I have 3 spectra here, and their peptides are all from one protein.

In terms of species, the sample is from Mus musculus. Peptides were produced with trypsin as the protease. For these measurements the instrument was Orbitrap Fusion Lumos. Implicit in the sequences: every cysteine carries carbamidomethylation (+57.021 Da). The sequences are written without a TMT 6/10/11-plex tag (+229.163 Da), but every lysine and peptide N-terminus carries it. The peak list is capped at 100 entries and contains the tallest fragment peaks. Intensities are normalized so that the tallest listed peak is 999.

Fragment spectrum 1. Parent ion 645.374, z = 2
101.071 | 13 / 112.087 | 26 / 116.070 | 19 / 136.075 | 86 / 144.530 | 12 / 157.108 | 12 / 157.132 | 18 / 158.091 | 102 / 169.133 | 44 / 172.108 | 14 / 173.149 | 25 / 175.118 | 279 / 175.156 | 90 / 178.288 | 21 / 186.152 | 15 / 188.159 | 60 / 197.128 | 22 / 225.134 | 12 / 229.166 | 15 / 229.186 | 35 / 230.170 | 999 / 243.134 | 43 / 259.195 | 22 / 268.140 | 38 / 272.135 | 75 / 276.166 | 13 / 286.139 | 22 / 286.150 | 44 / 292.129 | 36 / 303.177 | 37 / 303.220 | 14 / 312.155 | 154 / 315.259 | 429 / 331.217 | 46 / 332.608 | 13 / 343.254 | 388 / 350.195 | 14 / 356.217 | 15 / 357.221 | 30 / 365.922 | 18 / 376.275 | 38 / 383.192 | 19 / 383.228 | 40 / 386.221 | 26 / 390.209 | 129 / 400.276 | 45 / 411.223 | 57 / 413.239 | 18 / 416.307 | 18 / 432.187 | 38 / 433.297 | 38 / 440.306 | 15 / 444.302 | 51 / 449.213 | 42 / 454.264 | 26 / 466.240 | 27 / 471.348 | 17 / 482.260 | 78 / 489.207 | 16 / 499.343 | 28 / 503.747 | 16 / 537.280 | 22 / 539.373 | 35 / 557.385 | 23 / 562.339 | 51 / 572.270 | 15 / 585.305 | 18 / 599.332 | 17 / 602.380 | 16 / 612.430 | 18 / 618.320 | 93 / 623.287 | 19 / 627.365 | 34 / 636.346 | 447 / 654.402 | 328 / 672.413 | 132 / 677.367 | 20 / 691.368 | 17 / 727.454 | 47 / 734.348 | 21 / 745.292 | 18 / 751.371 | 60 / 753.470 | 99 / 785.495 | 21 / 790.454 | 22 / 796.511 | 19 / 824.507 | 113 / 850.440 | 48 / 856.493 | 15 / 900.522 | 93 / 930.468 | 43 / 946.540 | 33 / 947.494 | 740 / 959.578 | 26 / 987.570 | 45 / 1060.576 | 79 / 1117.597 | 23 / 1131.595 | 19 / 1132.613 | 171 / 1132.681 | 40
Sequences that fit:
#1 LPVDVAYQR, very strong
Labelled peaks: {"101.071": "immonium Q", "112.087": "immonium R-17", "136.075": "immonium Y", "157.108": "y1-18", "158.091": "y1-17", "169.133": "int. PV-28", "175.118": "y1", "197.128": "int. PV", "230.170": "whole tag", "286.139": "int. DVA", "286.150": "y2-17", "292.129": "int. YQ", "303.177": "y2", "312.155": "int. PVD", "315.259": "a1", "343.254": "b1", "411.223": "int. PVDV", "440.306": "b2", "449.213": "y3-17", "466.240": "y3", "482.260": "int. PVDVA", "537.280": "y4", "539.373": "b3", "636.346": "y5", "654.402": "b4", "734.348": "y6-17", "751.371": "y6", "753.470": "b5", "796.511": "a6", "824.507": "b6", "850.440": "y7", "930.468": "y8-17", "947.494": "y8", "959.578": "a7", "987.570": "b7"}

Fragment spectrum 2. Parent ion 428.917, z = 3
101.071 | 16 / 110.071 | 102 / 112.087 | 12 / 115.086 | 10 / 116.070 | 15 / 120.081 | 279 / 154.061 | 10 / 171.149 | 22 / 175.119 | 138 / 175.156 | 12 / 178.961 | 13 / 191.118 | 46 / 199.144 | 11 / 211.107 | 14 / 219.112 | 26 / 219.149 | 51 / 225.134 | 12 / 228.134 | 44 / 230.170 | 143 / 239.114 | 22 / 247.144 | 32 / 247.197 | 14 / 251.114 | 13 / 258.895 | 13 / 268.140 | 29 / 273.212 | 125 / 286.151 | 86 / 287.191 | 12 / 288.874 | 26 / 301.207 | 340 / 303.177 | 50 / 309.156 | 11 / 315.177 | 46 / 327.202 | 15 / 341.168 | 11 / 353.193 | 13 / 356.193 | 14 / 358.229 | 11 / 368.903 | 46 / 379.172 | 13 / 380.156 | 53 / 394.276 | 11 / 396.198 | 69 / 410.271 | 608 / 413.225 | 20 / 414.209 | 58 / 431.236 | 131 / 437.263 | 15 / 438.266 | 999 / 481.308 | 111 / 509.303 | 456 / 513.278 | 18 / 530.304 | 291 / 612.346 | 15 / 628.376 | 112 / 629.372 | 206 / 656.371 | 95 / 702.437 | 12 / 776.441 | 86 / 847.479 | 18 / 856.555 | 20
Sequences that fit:
#1 AHAFVVQQR, very strong
Labelled peaks: {"101.071": "immonium Q", "110.071": "immonium H", "112.087": "immonium R-17", "120.081": "immonium F", "171.149": "int. VV-28", "175.119": "y1", "191.118": "int. AF-28", "199.144": "int. VV", "219.112": "int. AF", "219.149": "int. FV-28", "228.134": "int. VQ", "230.170": "whole tag", "247.144": "int. FV", "273.212": "a1", "286.151": "y2-17", "301.207": "b1", "303.177": "y2", "327.202": "int. VVQ", "356.193": "int. VQQ", "410.271": "a2", "413.225": "y3-18", "414.209": "y3-17", "431.236": "y3", "438.266": "b2", "481.308": "a3", "509.303": "b3", "513.278": "y4-17", "530.304": "y4", "612.346": "y5-17", "628.376": "a4", "629.372": "y5", "656.371": "b4", "776.441": "y6", "847.479": "y7"}

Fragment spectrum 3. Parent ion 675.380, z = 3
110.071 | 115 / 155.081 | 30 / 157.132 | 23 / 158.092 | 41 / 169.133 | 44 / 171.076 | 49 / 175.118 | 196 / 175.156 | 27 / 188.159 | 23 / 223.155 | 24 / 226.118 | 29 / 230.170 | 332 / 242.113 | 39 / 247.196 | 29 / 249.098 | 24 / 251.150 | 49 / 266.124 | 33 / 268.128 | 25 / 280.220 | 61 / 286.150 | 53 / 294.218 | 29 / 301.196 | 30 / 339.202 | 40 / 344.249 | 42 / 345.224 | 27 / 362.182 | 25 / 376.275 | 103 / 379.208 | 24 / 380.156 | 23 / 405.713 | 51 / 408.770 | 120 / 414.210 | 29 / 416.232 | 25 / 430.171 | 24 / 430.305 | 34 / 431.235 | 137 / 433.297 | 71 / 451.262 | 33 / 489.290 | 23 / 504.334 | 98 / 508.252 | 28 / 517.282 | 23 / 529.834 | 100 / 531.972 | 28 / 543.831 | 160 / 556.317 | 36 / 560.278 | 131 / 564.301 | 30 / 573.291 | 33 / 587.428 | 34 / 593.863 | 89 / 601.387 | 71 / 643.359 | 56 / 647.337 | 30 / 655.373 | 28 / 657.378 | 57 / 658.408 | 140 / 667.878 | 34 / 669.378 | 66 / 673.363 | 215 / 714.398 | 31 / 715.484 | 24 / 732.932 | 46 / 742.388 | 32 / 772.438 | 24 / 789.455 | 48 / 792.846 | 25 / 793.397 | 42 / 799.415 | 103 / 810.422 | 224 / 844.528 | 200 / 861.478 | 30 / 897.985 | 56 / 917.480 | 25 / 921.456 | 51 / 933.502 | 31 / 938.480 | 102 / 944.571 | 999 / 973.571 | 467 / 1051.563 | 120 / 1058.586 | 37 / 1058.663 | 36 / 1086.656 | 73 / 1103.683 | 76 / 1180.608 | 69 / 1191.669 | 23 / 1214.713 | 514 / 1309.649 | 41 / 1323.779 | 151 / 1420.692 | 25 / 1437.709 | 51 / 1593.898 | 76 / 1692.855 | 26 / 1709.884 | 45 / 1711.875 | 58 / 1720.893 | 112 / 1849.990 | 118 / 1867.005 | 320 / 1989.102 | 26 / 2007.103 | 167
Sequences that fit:
#1 KQEELQHLEQQR, very strong
Labelled peaks: {"110.071": "immonium H", "158.092": "y1-17", "175.118": "y1", "223.155": "int. HL-28", "230.170": "whole tag", "251.150": "int. HL", "266.124": "int. QH", "286.150": "y2-17", "294.218": "b1^2+", "379.208": "int. LQH", "405.713": "y6^2+", "414.210": "y3-17", "431.235": "y3", "508.252": "int. ELQH", "517.282": "y8-18^2+", "543.831": "b5^2+", "560.278": "y4", "587.428": "b1", "667.878": "b7-17^2+", "669.378": "p-18^3+", "673.363": "y5", "715.484": "b2", "732.932": "b8^2+", "793.397": "y6-17", "810.422": "y6", "844.528": "b3", "861.478": "b10^2+", "921.456": "y7-17", "938.480": "y7", "973.571": "b4", "1051.563": "y8", "1058.663": "a5", "1086.656": "b5", "1180.608": "y9", "1214.713": "b6", "1309.649": "y10", "1420.692": "y11-17", "1437.709": "y11", "1593.898": "b9"}

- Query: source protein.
  Plectin (Plec, Q9QXS1).